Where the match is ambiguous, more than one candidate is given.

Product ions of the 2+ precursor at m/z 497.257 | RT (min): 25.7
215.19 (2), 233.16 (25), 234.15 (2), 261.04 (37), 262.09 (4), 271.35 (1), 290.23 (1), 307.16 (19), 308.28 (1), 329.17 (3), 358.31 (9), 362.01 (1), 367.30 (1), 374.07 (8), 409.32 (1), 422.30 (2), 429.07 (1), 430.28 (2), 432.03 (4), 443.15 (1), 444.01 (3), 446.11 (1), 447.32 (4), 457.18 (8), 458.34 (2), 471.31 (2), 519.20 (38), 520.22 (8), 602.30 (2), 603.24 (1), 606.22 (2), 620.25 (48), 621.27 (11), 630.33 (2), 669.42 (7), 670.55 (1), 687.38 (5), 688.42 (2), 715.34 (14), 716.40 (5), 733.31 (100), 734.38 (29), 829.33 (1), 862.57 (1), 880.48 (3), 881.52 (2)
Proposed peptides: {"LFLTPDC[+57.0215]K": "99%"}
PTMs: carbamidomethylation on C7
Bond coverage: 5 of 7
Source protein: Kininogen-1 (KNG1, P01042)
Organism: Homo sapiens
Measured neutral mass: 992.499 Da
Peptide ends: one end was not made by the enzyme
Labelled peaks: 307.16 [y2+ +C[+57.0215]K], 519.20 [y4+ +PD], 620.25 [y5+ +T], 733.31 [y6+ +L], 880.48 [y7+ +F], 261.04 [b2+ +LF], 687.38 [b6+], 602.30 [y5-H2O+], 715.34 [y6-H2O+], 358.31 [y6-H2O++], 457.18 [b4-H2O+], 669.42 [b6-H2O+], 233.16 [a2+], 447.32 [a4+], 458.34 [b4-H2O+ iso1], 520.22 [y4+ iso1], 621.27 [y5+ iso1], 670.55 [b6-H2O+ iso1], 688.42 [b6+ iso1], 734.38 [y6+ iso1], 881.52 [y7+ iso1]

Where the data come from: organism=Homo sapiens. Experimental condition: material: plasma; extract: pull-down eluate, SDS-PAGE gel band, trypsin and chymotrypsin in-gel digest; fraction: gel spot 36. Digest: trypsin. Precursors were fragmented using CID; instrument: LTQ Orbitrap. Fragment masses are of low resolution, good to about 0.5 m/z.